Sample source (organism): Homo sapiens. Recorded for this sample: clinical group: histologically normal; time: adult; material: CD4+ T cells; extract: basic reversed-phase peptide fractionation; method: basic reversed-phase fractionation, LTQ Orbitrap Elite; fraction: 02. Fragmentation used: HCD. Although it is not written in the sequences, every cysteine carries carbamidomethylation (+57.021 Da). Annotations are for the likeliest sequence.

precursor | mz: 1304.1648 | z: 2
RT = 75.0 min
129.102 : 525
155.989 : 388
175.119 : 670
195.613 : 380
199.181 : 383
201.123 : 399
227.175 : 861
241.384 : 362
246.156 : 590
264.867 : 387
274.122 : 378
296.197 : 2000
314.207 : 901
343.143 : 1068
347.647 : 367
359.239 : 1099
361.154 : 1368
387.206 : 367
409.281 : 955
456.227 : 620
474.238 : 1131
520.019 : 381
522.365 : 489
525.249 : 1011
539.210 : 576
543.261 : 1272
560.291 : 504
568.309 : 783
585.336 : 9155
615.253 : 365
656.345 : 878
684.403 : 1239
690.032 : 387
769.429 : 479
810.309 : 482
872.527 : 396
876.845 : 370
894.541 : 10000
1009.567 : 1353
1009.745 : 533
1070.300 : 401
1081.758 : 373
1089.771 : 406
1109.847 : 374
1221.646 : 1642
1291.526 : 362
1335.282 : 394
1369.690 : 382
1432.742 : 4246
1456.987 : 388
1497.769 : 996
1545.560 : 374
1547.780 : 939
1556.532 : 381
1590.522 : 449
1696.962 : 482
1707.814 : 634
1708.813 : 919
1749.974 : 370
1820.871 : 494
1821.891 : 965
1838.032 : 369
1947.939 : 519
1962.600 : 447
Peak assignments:
175.119: y1
199.181: a2
201.123: int. LS
227.175: b2
246.156: y2
274.122: int. IC
296.197: b3-H2O
314.207: b3
343.143: int. SIC-H2O
359.239: y3
361.154: int. SIC
387.206: int. LLC
409.281: b4-H2O
474.238: int. LSIC
539.210: int. PNPDD
568.309: y5-NH3
585.336: y5
656.345: b6-H2O
684.403: y6
769.429: b7-H2O
894.541: y8
1009.567: y9
1221.646: y11
1432.742: y13
1547.780: y14
1707.814: y15
1708.813: y15 M+1
1820.871: y16
Ranking:
1. LLSICSLLCDPNPDDPLVPEIAR	very strong, 99%
Mods: only the fixed ones | Calculated monoisotopic mass: 2606.3084 Da | Observed mass: 2606.315 Da | Residues the ladder does not order: I4-L7, P11-N12, P13-D14, P16-L17, P19-E20